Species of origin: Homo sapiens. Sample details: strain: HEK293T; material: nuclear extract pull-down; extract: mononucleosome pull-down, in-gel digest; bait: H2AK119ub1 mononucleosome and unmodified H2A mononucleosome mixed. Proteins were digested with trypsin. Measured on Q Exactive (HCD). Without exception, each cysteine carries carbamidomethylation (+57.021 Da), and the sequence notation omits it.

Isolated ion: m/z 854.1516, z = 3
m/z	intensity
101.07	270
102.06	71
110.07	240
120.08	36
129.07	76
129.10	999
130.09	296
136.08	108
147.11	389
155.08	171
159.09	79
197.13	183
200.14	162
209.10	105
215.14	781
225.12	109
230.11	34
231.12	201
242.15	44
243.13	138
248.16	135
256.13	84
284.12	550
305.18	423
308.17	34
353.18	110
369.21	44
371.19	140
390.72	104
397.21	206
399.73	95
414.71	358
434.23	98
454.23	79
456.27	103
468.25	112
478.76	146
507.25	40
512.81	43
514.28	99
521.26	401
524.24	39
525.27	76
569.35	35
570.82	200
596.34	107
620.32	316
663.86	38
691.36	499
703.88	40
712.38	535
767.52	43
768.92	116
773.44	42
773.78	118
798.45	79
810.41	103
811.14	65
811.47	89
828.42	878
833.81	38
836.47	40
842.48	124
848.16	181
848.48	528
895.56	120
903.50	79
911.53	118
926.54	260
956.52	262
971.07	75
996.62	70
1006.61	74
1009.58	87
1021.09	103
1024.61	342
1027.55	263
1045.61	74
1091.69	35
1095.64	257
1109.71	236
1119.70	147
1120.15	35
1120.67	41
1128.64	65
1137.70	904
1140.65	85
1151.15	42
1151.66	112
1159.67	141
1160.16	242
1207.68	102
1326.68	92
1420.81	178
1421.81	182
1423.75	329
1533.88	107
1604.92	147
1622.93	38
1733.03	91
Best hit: EIQTAVRLLLPGELAKHAVSEGTK
Chance of being right: 99%
Modifications: none
Monoisotopic mass: 2559.4384 Da
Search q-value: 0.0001
Neutral mass: 2559.433 Da
Order taken from the database: T4-A5, V6-R7, G12-E13
Assigned peaks:
| m/z | ion |
|---|---|
| 147.11 | y1 |
| 248.16 | y2 |
| 305.18 | y3 |
| 434.23 | y4 |
| 521.26 | y5 |
| 620.32 | y6 |
| 691.36 | y7 |
| 828.42 | y8 |
| 414.71 | y8++ |
| 956.52 | y9 |
| 478.76 | y9++ |
| 1027.55 | y10 |
| 514.28 | y10++ |
| 1140.65 | y11 |
| 570.82 | y11++ |
| 1326.68 | y13 |
| 663.86 | y13++ |
| 1423.75 | y14 |
| 712.38 | y14++ |
| 768.92 | y15++ |
| 1009.58 | y19++ |
| 1095.64 | y21++ |
| 1159.67 | y22++ |
| 773.44 | y22+++ |
| 811.14 | y23+++ |
| 243.13 | b2 |
| 371.19 | b3 |
| 798.45 | b7 |
| 399.73 | b7++ |
| 911.53 | b8 |
| 456.27 | b8++ |
| 1024.61 | b9 |
| 512.81 | b9++ |
| 1137.70 | b10 |
| 569.35 | b10++ |
| 1420.81 | b13 |
| 1533.88 | b14 |
| 1604.92 | b15 |
| 1733.03 | b16 |
| 971.07 | b18++ |
| 1128.64 | b21++ |
| 1207.68 | b23++ |
| 129.10 | y1-H2O |
| 130.09 | y1-NH3 |
| 209.10 | y4-NH3++ |
| 810.41 | y8-H2O |
| 703.88 | y14-NH3++ |
| 1151.15 | y22-NH3++ |
| 225.12 | b2-H2O |
| 353.18 | b3-H2O |
| 454.23 | b4-H2O |
| 525.27 | b5-H2O |
| 390.72 | b7-H2O++ |
| 1006.61 | b9-H2O |
| 1119.70 | b10-H2O |
| 1120.67 | b10-NH3 |
| 926.54 | b17-H2O++ |
| 1120.15 | b21-NH3++ |
| 102.06 | a1 |
| 215.14 | a2 |
| 996.62 | a9 |
| 1109.71 | a10 |
| 848.16 | precursor-H2O+++ |
| 848.48 | precursor-NH3+++ |
| 155.08 | int(PG) |
| 200.14 | int(AK) |
| 230.11 | int(QT) |
| 242.15 | int(IQ) |
| 284.12 | int(PGE) |
| 308.17 | int(HAV) |
| 397.21 | int(LPGE) |
| 468.25 | int(PGELA) |
| 596.34 | int(PGELAK) |
| 101.07 | immonium Q |
| 110.07 | immonium H |
| 1151.66 | y22-NH3++ isotope |
| 1160.16 | y22++ isotope |
| 1421.81 | b13 isotope |